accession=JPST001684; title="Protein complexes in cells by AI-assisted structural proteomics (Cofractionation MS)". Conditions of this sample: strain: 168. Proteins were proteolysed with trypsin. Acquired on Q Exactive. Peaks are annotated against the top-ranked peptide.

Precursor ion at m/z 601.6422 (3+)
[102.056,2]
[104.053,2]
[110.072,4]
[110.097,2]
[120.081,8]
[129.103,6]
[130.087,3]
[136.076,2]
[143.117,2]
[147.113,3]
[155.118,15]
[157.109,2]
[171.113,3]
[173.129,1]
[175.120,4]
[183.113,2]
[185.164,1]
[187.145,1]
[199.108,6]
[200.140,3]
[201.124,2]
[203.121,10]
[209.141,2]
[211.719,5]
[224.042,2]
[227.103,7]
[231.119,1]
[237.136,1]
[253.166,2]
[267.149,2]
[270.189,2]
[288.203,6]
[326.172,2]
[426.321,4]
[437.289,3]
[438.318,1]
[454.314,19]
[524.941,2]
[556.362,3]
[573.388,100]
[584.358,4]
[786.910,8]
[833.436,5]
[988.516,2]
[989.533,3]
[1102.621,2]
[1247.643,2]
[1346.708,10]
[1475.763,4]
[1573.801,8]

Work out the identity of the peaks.
y1 +R	175.12
y2 +L	288.20
y6	833.44
y10	1247.64
y11 +V	1346.71
y12 +E	1475.76
y13++ +P	786.91
y13+++	524.94
b2 +VM	231.12
y1-H2O	157.11
a2	203.12
imm(E)	102.06
imm(M)	104.05

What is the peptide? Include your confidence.
VMPEVSLVDMREELR (confident, 99%)